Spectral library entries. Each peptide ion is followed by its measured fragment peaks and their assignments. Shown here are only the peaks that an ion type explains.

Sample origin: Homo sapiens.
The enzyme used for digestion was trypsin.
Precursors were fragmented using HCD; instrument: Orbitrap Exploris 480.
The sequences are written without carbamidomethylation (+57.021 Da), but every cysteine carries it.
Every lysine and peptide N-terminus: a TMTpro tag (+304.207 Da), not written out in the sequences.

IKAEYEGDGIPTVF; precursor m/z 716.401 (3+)
120.0807 ; intensité 0.76 immonium F
136.0755 ; intensité 0.17 immonium Y
143.1177 ; intensité 0.06 int GI-28
166.0860 ; intensité 0.13 y1
171.1126 ; intensité 0.28 int GI
173.1282 ; intensité 0.13 int TV-28
181.0970 ; intensité 0.65 int PT-18
183.1126 ; intensité 0.07 int TV-18
183.1489 ; intensité 0.11 int IP-28
199.1075 ; intensité 0.35 int PT
201.0869 ; intensité 0.06 int AE
201.1231 ; intensité 0.11 int TV
211.1439 ; intensité 0.07 int IP
265.1544 ; intensité 0.18 y2
280.1654 ; intensité 0.22 int PTV-18
298.1758 ; intensité 0.09 int PTV
305.2141 ; intensité 0.27 whole tag
390.3041 ; intensité 0.04 a1
418.2980 ; intensité 0.19 b1
425.8035 ; intensité 0.10 b2^2
461.3238 ; intensité 0.08 b3^2
463.2546 ; intensité 0.18 y4
525.8433 ; intensité 0.34 b4^2
607.3752 ; intensité 0.21 b5^2
671.8959 ; intensité 0.23 b6^2
700.4077 ; intensité 0.07 b7^2
757.9204 ; intensité 0.46 b8^2
786.4310 ; intensité 1.00 b9^2
842.9730 ; intensité 0.11 b10^2
891.4922 ; intensité 0.32 b11^2
Estimated confidence: 0.99

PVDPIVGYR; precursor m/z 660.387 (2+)
112.0870 ; intensité 0.02 immonium R-17
136.0758 ; intensité 0.06 immonium Y
158.0925 ; intensité 0.03 y1-17
175.1190 ; intensité 0.12 y1
183.1493 ; intensité 0.05 int PI-28
193.0972 ; intensité 0.02 int GY-28
211.1442 ; intensité 0.07 int PI
221.0922 ; intensité 0.02 int GY
305.2146 ; intensité 0.07 whole tag
310.2128 ; intensité 0.03 int PIV
312.1557 ; intensité 0.02 int VDP
321.1559 ; intensité 0.03 y2-17
367.2340 ; intensité 0.02 int PIVG
378.1773 ; intensité 0.03 y3-17
395.2041 ; intensité 0.03 y3
473.3409 ; intensité 0.02 a2
477.2457 ; intensité 0.04 y4-17
494.2721 ; intensité 0.02 y4
501.3357 ; intensité 0.03 b2
530.2991 ; intensité 0.01 int PIVGY
616.3629 ; intensité 0.19 b3
687.3826 ; intensité 0.05 y6-17
704.4092 ; intensité 1.00 y6
713.4155 ; intensité 0.02 b4
798.5050 ; intensité 0.01 a5
802.4091 ; intensité 0.01 y7-17
819.4364 ; intensité 0.01 y7
826.4994 ; intensité 0.02 b5
Estimated confidence: 0.99

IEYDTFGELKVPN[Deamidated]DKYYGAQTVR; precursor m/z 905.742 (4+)
120.0808 ; intensité 0.59 immonium F
136.0757 ; intensité 0.36 immonium Y
175.1189 ; intensité 0.86 y1
305.2144 ; intensité 1.00 whole tag
390.3035 ; intensité 0.28 a1
418.2984 ; intensité 0.60 b1
547.3409 ; intensité 0.49 b2
631.3527 ; intensité 0.23 y6
695.3938 ; intensité 0.39 y9^2
710.4050 ; intensité 0.24 b3
732.4570 ; intensité 0.20 int GELK
752.9075 ; intensité 0.63 y10^2
794.4156 ; intensité 0.23 y7
810.4207 ; intensité 0.15 y11^2
810.9235 ; intensité 0.17 y11^2 isotope
825.4307 ; intensité 0.81 b4
858.9469 ; intensité 0.56 y12^2
903.0018 ; intensité 0.57 b10^2
926.4781 ; intensité 0.39 b5
952.5352 ; intensité 0.24 b11^2
957.4809 ; intensité 0.16 y8
1073.5488 ; intensité 0.19 b6
1259.6108 ; intensité 0.37 b8
1372.6956 ; intensité 0.22 b9
1389.7927 ; intensité 0.27 y9
1504.8082 ; intensité 0.37 y10
1619.8380 ; intensité 0.23 y11
1716.8887 ; intensité 0.74 y12
Estimated confidence: 0.99

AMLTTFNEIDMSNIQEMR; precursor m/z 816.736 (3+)
120.0808 ; intensité 1.00 immonium F
158.0924 ; intensité 0.06 y1-17
175.1189 ; intensité 0.30 y1
216.0980 ; intensité 0.06 int NE-28
221.1284 ; intensité 0.07 int TF-28
226.0821 ; intensité 0.09 int NE-18
244.0928 ; intensité 0.14 int NE
249.1232 ; intensité 0.06 int TF
262.1185 ; intensité 0.11 int FN
305.2145 ; intensité 0.28 whole tag
306.1595 ; intensité 0.18 y2
376.2516 ; intensité 0.32 b1
435.2018 ; intensité 0.08 y3
507.2920 ; intensité 0.40 b2
563.2605 ; intensité 0.09 y4
620.3762 ; intensité 0.35 b3
703.4126 ; intensité 0.17 b4-18
721.4241 ; intensité 0.26 b4
790.3886 ; intensité 0.07 y6
804.4611 ; intensité 0.29 b5-18
822.4718 ; intensité 0.23 b5
877.4199 ; intensité 0.26 y7
951.5284 ; intensité 0.06 b6-18
1008.4595 ; intensité 0.24 y8
1123.4871 ; intensité 0.33 y9
1236.5731 ; intensité 0.10 y10
Estimated confidence: 0.99

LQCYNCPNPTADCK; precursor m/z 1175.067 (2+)
136.0756 ; intensité 0.06 immonium Y
212.1030 ; intensité 0.08 int PN
275.0808 ; intensité 0.06 int NC
278.1136 ; intensité 0.06 int YN
305.2142 ; intensité 0.63 whole tag
372.1333 ; intensité 0.05 int NCP
385.1717 ; intensité 0.10 int PTAD
390.3032 ; intensité 0.46 a1
418.2981 ; intensité 1.00 b1
438.1438 ; intensité 0.11 int CYN
451.3195 ; intensité 0.35 y1
518.3628 ; intensité 0.13 a2
546.3568 ; intensité 0.58 b2
566.2021 ; intensité 0.07 int QCYN
611.3503 ; intensité 0.80 y2
678.3918 ; intensité 0.23 a3
706.3874 ; intensité 0.43 b3
726.3774 ; intensité 0.43 y3
797.4140 ; intensité 0.27 y4
841.4570 ; intensité 0.26 a4
869.4523 ; intensité 0.17 b4
898.4644 ; intensité 0.05 y5
955.5037 ; intensité 0.10 a5
983.4943 ; intensité 0.33 b5
995.5140 ; intensité 0.77 y6
1109.5574 ; intensité 0.06 y7
1115.5277 ; intensité 0.36 a6
1143.5239 ; intensité 0.20 b6
1206.6119 ; intensité 0.26 y8
1354.6235 ; intensité 0.14 b8
1366.6381 ; intensité 0.06 y9
1367.6443 ; intensité 0.07 y9 isotope
Estimated confidence: 0.99